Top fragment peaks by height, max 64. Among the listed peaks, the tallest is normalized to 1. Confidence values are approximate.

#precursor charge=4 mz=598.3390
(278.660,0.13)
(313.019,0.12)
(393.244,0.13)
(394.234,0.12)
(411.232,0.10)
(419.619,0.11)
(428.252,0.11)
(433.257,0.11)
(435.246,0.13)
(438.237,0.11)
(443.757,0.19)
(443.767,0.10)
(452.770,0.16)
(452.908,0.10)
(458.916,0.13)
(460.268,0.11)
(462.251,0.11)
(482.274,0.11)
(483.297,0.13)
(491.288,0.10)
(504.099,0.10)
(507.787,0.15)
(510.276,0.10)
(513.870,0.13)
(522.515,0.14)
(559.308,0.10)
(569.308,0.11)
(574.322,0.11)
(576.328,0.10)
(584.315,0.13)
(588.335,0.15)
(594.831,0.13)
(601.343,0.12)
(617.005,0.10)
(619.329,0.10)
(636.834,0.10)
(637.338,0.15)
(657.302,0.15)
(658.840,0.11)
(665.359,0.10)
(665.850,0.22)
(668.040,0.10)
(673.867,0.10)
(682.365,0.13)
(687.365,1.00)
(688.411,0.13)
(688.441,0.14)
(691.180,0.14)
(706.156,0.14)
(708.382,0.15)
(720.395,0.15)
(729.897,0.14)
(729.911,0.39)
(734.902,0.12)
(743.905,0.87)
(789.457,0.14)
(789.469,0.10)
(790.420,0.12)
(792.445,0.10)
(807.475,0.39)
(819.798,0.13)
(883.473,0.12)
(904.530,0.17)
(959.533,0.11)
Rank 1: TPKTQFSGLRQELPPQVHLLT (90%)
Error: +6.3 ppm | Intensity explained: 39% | Cleavages seen: 8 of 20 | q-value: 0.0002 | Protein: Lysosomal alpha-mannosidase (Man2b1, O09159) | Taxon: Mus musculus | Measured neutral mass: 2389.327 Da | Residues whose order the peaks leave open: T1-T4, F6-S7, G8-E12, P15-V17, L19-T21
Fragment ions: 483.297 y4, 807.475 y7 +PQV, 904.530 y8 +P, 452.770 y8²⁺, 428.252 b4, 278.660 b5²⁺ +Q, 790.420 b7 +FS, 687.365 b12²⁺, 743.905 b13²⁺ +L, 792.445 b14²⁺ +P, 682.365 b18³⁺, 789.457 y7-H2O, 443.757 y8-H2O²⁺, 411.232 b4-NH3, 734.902 b13-H2O²⁺, 462.251 internal PQVH

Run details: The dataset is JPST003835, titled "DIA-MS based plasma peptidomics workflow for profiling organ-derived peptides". The biological material was derived from Mus musculus. The peptides were analyzed without enzymatic digestion. Analysis was carried out on timsTOF HT.